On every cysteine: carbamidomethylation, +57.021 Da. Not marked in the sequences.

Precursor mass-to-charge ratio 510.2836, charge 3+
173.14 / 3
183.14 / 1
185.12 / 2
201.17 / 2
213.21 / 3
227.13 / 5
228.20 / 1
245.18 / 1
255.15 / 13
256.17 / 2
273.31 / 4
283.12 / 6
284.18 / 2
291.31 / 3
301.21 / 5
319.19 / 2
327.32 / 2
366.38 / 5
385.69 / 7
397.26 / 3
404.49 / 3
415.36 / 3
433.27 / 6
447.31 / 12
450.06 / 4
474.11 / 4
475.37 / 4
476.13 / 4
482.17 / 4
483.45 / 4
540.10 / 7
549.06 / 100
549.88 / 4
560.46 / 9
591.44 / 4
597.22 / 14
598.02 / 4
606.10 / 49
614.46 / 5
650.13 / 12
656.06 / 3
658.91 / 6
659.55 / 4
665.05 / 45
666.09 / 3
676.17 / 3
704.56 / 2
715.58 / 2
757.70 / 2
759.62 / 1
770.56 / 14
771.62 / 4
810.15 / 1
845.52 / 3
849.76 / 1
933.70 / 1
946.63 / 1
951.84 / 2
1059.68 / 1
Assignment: [Acetyl]-EFNPTKPLLSVNK, more likely than not
Neutral mass: 1527.829 Da
Peaks accounted for: y4 at 447.31 | y5 at 560.46 | y7 at 770.56 | y8^2 at 450.06 | y10^2 at 549.06 | y11^2 at 606.10 | b2 at 319.19 | b3 at 433.27 | y11-H2O^2 at 597.22 | b2-H2O at 301.21 | a2 at 291.31 | y7 M+1 at 771.62

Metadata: Material from Homo sapiens was analysed. BioID proximity biotinylation was used to map the in-cell neighbours of the invadopodia protein Tks5 in MDA-MB-231 breast cancer cells seeded on gelatin. Biotinylated proteins captured from cells expressing full-length Tks5-BirA*, PX-domain-deleted Tks5-BirA* (short form, not localized to invadopodia) or BirA* alone were compared by label-free quantification, with biological duplicates each injected three times. Conditions of this sample: strain: MDA-MB-231; material: cells; extract: avidin pulldown of biotinylated proteins. The sample was digested using trypsin. Analysis was carried out on LTQ Orbitrap Velos. Fragment masses are of low resolution, good to about 0.5 m/z.